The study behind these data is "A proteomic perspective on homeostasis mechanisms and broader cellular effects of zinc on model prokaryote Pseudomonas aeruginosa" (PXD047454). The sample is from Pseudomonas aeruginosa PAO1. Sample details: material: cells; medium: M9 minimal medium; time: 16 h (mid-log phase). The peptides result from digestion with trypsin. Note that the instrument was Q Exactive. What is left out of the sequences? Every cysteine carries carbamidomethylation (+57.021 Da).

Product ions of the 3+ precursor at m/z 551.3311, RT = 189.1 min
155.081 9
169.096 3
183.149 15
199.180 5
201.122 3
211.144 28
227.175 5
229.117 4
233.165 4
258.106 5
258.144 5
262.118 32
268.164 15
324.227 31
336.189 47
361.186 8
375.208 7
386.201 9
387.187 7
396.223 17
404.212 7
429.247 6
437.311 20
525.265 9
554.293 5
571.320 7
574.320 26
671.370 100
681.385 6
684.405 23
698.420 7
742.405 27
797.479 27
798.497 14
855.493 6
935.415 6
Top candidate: FNVPLLLIAPGIQEK
Estimated confidence: confident
Mods: none
Calculated monoisotopic mass: 1650.9709 Da
Precursor mass error: +0.4 ppm
Bonds covered: 9 of 14
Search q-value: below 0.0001
Measured neutral mass: 1650.971 Da
Order taken from the database: F1-N2, P4-L5, G11-I12, Q13-K15
Assigned peaks: internal PG 155.081, internal AP 169.096, internal PL-CO 183.149, internal LL-CO 199.180, internal PL 211.144, internal LL 227.175, internal QE 258.106, y2-H2O 258.144, b2 262.118, internal PGI 268.164, internal PLL 324.227, y6++ 336.189, b3 361.186, y3-H2O 386.201, y3-NH3 387.187, internal PGIQ 396.223, y3 404.212, internal PLLL 437.311, internal PGIQE 525.265, b5-NH3 554.293, b5 571.320, y5 574.320, y6 671.370, b6 684.405, y7 742.405, b7 797.479, y8 855.493